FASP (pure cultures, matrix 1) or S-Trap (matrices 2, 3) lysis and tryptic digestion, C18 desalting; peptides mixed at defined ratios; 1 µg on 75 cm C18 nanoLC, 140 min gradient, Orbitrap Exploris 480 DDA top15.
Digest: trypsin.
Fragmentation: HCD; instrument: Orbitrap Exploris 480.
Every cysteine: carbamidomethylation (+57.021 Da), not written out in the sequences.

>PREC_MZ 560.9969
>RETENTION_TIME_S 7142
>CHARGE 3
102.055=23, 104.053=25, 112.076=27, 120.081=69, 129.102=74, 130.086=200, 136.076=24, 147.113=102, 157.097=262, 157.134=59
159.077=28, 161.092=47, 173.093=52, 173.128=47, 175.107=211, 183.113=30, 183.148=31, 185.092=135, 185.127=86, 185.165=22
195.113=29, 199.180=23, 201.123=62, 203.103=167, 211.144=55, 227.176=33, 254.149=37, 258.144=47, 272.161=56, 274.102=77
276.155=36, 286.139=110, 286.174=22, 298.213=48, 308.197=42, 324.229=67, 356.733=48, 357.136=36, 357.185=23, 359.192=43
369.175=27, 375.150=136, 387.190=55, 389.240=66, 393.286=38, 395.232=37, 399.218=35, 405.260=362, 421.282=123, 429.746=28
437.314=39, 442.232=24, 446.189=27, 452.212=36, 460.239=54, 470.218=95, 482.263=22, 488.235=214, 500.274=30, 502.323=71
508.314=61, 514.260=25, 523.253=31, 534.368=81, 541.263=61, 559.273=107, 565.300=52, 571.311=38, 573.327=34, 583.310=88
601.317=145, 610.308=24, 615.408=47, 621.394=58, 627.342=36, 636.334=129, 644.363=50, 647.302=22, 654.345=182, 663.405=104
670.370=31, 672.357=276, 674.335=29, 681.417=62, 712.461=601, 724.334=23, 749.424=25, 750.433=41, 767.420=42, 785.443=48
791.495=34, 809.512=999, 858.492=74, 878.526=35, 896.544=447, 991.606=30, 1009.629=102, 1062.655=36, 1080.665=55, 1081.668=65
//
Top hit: TTGDIIALSPPLIIEK (99%)
Calculated mass: 1679.9709 Da; Matched intensity: 76%; Bond coverage: 13 of 15; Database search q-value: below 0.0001; Observed mass: 1679.969 Da; Order taken from the database: G3-D4
Assigned peaks: 102.06: imm E, 129.10: y1-18, 130.09: y1-17, 147.11: y1, 157.13: IA-28 internal, 159.08: TG internal, 173.13: LS-28 internal, 175.11: a2, 183.11: LS-18 internal, 183.15: PL-28 internal, 185.09: b2-18, 185.13: IA internal, 195.11: PP internal, 199.18: II-28 internal, 201.12: LS internal, 203.10: b2, 211.14: PL internal, 227.18: II internal, 254.15: ALS-18 internal, 258.14: y2-18, 272.16: ALS internal, 274.10: TGD internal, 276.16: y2, 286.14: GDI internal, 298.21: IIA internal, 308.20: PPL internal, 324.23: PLI internal, 356.73: y6^2, 357.14: b4-18, 375.15: b4, 389.24: y3, 395.23: LSPP internal, 405.26: y7^2, 421.28: PPLI internal, 437.31: PLII internal, 460.24: a5, 488.24: b5, 502.32: y4, 534.37: PPLII internal, 573.33: a6, 583.31: b6-18, 601.32: b6, 615.41: y5, 644.36: a7, 654.35: b7-18, 663.41: PPLIIE internal, 672.36: b7, 712.46: y6, 785.44: b8, 791.50: y7-18, 809.51: y7, 878.53: y8-18, 896.54: y8, 1009.63: y9, 1062.66: y10-18, 1080.67: y10, 1081.67: y10+i